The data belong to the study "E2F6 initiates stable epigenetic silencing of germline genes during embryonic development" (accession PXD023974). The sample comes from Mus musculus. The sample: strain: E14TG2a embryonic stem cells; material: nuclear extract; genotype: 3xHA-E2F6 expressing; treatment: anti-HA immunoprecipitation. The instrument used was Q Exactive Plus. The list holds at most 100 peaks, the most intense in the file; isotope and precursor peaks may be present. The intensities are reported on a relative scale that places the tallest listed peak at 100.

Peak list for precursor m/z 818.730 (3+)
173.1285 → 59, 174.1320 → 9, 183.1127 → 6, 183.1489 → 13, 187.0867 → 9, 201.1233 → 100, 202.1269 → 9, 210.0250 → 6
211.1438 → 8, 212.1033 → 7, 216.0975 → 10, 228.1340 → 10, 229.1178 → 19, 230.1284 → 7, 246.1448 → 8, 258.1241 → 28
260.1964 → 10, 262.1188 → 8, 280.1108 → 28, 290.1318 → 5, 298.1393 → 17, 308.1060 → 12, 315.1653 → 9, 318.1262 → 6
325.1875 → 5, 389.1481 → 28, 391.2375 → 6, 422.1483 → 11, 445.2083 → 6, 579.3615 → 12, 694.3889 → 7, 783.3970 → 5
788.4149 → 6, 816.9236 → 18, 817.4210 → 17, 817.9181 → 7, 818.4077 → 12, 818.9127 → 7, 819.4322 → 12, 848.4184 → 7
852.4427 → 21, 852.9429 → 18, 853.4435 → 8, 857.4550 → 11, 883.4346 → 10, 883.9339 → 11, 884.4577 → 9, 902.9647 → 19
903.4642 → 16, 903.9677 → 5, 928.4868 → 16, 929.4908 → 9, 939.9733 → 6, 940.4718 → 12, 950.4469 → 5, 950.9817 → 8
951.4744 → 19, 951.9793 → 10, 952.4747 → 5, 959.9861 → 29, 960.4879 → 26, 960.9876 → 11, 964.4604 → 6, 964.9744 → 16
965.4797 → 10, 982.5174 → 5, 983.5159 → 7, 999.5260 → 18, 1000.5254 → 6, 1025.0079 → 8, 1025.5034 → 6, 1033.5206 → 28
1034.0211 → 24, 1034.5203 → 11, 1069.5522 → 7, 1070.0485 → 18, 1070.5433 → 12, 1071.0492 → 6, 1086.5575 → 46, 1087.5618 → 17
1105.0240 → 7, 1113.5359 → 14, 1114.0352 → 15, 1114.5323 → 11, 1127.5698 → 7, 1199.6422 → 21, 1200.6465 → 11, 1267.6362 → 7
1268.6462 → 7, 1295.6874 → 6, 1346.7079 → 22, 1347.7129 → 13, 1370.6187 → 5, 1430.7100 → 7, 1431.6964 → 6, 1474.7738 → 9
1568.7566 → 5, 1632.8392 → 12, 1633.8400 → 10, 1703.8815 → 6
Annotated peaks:
y2 +LK 260.1964
y4 +RY 579.3615
y5 +D 694.3889
y6 +Y 857.4550
y7 +A 928.4868
y8 +A 999.5260
y9 +S 1086.5575
y10 +L 1199.6422
y11 +F 1346.7079
y12 +Q 1474.7738
y13++ +T 788.4149
y14 +G 1632.8392
y14++ 816.9236
y15 +A 1703.8815
y15++ 852.4427
y16++ +T 902.9647
y17++ +N 959.9861
y18++ +F 1033.5206
y19++ +C[Carbamidomethyl] 1113.5359
b2 +DI 229.1178
b3 +C[Carbamidomethyl] 389.1481
y17-H2O++ 950.9817
y17-NH3++ 951.4744
y18-NH3++ 1025.0079
y19-NH3++ 1105.0240
a2 201.1233
internal-NT 216.0975
internal-FN 262.1188
internal-C[Carbamidomethyl]F-CO 280.1108
internal-C[Carbamidomethyl]F 308.1060
internal-C[Carbamidomethyl]FN 422.1483
a2 isotope 202.1269
y14++ isotope 817.4210
y14++ 2nd isotope 817.9181
y14++ 3rd isotope 818.4077
y15++ isotope 852.9429
y15++ 2nd isotope 853.4435
y16++ isotope 903.4642
y16++ 2nd isotope 903.9677
y7 isotope 929.4908
y17-NH3++ isotope 951.9793
y17-NH3++ 2nd isotope 952.4747
y17++ isotope 960.4879
y17++ 2nd isotope 960.9876
y8 isotope 1000.5254
y18-NH3++ isotope 1025.5034
y18++ isotope 1034.0211
y18++ 2nd isotope 1034.5203
y9 isotope 1087.5618
y19++ isotope 1114.0352
y19++ 2nd isotope 1114.5323
y10 isotope 1200.6465
y11 isotope 1347.7129
y14 isotope 1633.8400
Top hit: DIC[Carbamidomethyl]FNTAGTQFLSAAYDRYLK - near certain, 99%
Theoretical neutral mass: 2453.1685 Da
Backbone bonds with an ion: 17 of 20
Taxon: Mus musculus